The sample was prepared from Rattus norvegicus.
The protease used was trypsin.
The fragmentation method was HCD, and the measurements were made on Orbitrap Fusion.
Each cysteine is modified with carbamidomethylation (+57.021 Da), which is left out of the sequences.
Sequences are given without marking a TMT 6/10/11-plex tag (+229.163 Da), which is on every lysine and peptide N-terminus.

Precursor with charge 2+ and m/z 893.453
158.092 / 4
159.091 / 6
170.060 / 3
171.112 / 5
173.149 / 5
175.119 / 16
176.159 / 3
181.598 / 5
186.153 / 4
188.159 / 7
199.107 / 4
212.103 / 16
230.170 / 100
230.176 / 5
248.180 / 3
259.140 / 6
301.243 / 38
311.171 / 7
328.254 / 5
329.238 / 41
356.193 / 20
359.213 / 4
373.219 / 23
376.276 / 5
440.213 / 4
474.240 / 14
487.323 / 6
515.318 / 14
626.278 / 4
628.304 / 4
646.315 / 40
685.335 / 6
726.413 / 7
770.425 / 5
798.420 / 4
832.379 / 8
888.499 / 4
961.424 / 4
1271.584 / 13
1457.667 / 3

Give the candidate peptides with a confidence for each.
VWPNVEADGSEPTR
ID confidence: 0.99
Other possibilities: none close

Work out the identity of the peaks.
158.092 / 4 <y1-NH3>
159.091 / 6 <imm W>
170.060 / 3 <?>
171.112 / 5 <PT-CO internal>
173.149 / 5 <?>
175.119 / 16 <y1>
176.159 / 3 <?>
181.598 / 5 <?>
186.153 / 4 <?>
188.159 / 7 <?>
199.107 / 4 <PT internal>
212.103 / 16 <PN internal>
230.170 / 100 <tag ion>
230.176 / 5 <?>
248.180 / 3 <?>
259.140 / 6 <y2-NH3>
301.243 / 38 <a1>
311.171 / 7 <PNV internal>
328.254 / 5 <?>
329.238 / 41 <b1>
356.193 / 20 <y3-NH3>
359.213 / 4 <?>
373.219 / 23 <y3>
376.276 / 5 <?>
440.213 / 4 <PNVE internal>
474.240 / 14 <?>
487.323 / 6 <a2>
515.318 / 14 <b2>
626.278 / 4 <PNVEAD internal>
628.304 / 4 <y6-H2O>
646.315 / 40 <y6>
685.335 / 6 <?>
726.413 / 7 <b4>
770.425 / 5 <?>
798.420 / 4 <?>
832.379 / 8 <y8>
888.499 / 4 <?>
961.424 / 4 <y9>
1271.584 / 13 <y12>
1457.667 / 3 <y13>

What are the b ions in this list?
b1, b2 and b4.

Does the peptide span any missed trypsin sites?
None.

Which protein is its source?
Phosphatidylinositol 3-kinase catalytic subunit type 3 (Pik3c3, O88763), residues 145 to 158.

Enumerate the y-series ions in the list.
y1, y3, y6, y8, y9, y12 and y13.